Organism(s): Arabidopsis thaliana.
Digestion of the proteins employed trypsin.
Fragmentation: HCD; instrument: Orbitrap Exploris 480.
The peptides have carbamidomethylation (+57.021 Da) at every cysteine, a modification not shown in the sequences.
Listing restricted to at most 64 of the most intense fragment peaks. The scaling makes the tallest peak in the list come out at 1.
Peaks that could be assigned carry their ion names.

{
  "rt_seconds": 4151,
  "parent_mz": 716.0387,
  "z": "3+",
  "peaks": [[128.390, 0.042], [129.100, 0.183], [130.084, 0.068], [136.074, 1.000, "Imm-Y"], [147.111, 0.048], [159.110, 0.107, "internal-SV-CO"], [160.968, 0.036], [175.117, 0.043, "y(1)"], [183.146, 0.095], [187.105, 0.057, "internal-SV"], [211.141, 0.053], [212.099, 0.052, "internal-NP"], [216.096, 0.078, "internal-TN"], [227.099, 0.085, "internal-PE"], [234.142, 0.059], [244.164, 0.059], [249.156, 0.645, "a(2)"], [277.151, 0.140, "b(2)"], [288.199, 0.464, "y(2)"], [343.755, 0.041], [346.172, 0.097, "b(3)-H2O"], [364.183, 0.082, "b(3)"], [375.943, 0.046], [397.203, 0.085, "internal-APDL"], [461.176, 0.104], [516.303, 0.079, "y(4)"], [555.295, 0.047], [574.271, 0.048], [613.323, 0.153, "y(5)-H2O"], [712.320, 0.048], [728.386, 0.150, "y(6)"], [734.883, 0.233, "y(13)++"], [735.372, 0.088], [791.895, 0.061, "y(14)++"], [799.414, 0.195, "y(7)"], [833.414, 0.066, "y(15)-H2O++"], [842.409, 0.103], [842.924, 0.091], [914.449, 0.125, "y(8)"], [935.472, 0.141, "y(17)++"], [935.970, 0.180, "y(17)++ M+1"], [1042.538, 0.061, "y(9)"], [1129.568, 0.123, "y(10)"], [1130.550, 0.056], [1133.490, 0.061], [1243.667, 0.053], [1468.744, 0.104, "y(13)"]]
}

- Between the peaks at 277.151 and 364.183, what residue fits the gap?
  Here the gap is 87.032, a match for serine (S) with its residue mass of 87.032.

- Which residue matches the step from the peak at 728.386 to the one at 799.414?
  The difference is 71.028, which corresponds to alanine (A), residue mass 71.037.

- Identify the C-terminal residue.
  R, arginine.

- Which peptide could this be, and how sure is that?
  1. YLSVTNPELSKDAPDLDIR (prob. 0.99)

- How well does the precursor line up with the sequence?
  Since the calculated m/z is 716.0391, the error works out to -0.5 ppm.

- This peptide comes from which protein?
  Heat shock protein 90-6, mitochondrial (HSP90-6, F4JFN3), residues 138 to 156; the same sequence is also encoded elsewhere (other genes: 4).

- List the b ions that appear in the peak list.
  b2 and b3.